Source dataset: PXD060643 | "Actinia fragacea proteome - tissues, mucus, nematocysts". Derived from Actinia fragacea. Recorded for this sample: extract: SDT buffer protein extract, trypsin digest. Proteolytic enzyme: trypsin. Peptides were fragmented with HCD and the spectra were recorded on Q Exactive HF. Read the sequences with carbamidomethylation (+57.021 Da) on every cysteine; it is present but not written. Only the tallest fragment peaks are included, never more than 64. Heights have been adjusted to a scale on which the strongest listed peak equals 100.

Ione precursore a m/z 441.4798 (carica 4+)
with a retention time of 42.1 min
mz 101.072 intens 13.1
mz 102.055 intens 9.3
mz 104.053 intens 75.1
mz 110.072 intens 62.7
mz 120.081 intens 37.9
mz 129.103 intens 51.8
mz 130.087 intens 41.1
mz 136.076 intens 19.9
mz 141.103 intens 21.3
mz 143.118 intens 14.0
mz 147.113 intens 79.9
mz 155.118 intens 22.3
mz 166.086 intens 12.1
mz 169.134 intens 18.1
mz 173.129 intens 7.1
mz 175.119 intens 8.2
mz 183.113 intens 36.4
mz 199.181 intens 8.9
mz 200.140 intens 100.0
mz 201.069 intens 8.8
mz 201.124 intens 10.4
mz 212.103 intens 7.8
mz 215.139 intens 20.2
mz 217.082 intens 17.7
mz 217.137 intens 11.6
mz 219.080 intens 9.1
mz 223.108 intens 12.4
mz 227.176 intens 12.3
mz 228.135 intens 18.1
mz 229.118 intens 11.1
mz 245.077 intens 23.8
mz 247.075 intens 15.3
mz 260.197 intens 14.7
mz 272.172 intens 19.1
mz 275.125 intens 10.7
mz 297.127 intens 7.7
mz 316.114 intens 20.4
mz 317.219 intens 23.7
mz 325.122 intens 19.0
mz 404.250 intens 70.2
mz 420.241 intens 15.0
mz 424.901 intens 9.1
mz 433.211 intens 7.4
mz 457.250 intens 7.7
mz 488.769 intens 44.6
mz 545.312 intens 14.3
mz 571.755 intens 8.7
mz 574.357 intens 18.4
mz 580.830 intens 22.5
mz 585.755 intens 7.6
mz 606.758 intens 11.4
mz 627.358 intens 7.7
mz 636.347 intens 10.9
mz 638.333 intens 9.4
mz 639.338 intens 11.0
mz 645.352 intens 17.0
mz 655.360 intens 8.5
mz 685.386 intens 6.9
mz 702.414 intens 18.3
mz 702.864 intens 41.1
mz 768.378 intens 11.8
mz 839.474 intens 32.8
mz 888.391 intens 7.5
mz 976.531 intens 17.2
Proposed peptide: NLMDEAIHHQGISGIK - 0.99
Elemental formula: C75H123N23O24S
Matched intensity: 71%
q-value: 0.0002
Protein match: Vinculin (LOC116293823, A0A6P8HPZ5)
Matched peaks: a2 = 200.140 | y1 = 147.113 | M immonium = 104.053 | y4 = 404.250 | H immonium = 110.072 | y1-H2O = 129.103 | y9(2+) = 488.769 | y1-NH3 = 130.087 | y13(2+) = 702.864 | int. IS-H2O = 183.113 | y8 = 839.474 | int. DE = 245.077 | y3 = 317.219 | y11(2+) = 580.830 | int. DEA = 316.114 | y6 = 574.357 | y7 = 702.414 | b2 = 228.135 | int. DE-CO = 217.082 | y9 = 976.531 | y12(2+) = 645.352 | int. MD = 247.075 | y8(2+) = 420.241 | y2 = 260.197 | y10(2+) = 545.312 | Q immonium = 101.072 | y12-H2O(2+) = 636.347 | int. HH = 275.125 | int. IS = 201.124 | E immonium = 102.055 | int. MD-CO = 219.080 | int. IS-CO = 173.129 | y7-NH3 = 685.386